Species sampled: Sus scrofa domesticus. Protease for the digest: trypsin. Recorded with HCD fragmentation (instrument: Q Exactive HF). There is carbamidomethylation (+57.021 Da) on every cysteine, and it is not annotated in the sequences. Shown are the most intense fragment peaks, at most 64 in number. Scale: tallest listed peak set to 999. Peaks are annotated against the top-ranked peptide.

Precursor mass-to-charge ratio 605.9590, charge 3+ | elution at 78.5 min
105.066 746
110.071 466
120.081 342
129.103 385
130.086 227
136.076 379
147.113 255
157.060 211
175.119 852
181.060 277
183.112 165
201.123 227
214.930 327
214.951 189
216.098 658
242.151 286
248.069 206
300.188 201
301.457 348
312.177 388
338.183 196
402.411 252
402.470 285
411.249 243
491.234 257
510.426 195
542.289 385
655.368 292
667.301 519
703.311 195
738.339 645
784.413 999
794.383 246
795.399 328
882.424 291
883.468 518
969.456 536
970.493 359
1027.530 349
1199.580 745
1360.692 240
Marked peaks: 175.119 y1, 312.177 y2, 411.249 y3, 542.289 y4, 655.368 y5, 784.413 y6, 883.468 y7, 1027.530 y9, 1199.580 y11, 216.098 b2, 110.071 immonium H
Possible sequences:
1) SQGGSSLGDGSVELMVHR | 0.99
Calculated mass: 1814.8581 Da